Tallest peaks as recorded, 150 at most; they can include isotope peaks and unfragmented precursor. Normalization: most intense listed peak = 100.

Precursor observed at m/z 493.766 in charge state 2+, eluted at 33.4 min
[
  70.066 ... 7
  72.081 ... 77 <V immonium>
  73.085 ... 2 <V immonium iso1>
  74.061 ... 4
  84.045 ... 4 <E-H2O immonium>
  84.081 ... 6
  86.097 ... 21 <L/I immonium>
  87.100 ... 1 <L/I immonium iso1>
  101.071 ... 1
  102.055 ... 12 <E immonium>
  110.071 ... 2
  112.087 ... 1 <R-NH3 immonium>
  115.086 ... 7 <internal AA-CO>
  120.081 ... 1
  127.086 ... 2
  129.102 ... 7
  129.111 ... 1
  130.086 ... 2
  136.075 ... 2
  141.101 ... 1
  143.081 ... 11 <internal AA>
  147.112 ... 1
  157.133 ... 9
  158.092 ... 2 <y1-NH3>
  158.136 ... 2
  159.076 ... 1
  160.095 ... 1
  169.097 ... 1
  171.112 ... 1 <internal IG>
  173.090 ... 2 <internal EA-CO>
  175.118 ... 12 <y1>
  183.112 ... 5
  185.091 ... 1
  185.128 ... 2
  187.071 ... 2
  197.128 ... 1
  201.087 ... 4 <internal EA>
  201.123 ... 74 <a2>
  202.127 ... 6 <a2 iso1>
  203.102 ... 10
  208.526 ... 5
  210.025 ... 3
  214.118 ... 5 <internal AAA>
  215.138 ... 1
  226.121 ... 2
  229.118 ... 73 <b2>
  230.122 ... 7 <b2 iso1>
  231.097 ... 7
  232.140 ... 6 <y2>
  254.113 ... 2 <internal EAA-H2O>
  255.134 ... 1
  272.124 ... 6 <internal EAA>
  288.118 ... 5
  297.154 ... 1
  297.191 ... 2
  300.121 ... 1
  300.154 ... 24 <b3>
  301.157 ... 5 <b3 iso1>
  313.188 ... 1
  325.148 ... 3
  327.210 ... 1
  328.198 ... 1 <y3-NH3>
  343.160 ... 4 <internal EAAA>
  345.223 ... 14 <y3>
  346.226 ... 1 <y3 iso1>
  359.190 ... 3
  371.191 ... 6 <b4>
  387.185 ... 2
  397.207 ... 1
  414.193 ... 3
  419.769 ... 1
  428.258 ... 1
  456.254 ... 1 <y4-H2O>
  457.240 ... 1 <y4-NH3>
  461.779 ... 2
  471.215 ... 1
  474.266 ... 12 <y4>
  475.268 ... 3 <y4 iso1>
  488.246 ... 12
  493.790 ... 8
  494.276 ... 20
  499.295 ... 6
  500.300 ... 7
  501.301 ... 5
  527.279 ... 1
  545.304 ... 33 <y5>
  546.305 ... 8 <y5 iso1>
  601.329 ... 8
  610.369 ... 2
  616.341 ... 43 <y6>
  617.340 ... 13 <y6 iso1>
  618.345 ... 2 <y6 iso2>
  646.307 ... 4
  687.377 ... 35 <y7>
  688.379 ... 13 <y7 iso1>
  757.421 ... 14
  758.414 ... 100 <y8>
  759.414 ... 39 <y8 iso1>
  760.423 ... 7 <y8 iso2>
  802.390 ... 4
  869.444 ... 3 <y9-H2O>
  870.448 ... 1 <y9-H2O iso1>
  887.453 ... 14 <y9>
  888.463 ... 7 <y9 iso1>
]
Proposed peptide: VEAAAAEIGR
Estimated confidence: 0.99
Competing matches: none found
Bond coverage: 9 of 9
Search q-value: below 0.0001
Protein: Monooxygenase (RAM_11020, A0A9R0U7I3)
Position in protein: 213-222

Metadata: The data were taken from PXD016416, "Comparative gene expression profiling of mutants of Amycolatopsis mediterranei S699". The sample material stems from Amycolatopsis mediterranei S699. Proteolysis was carried out with trypsin. MS used: Q Exactive.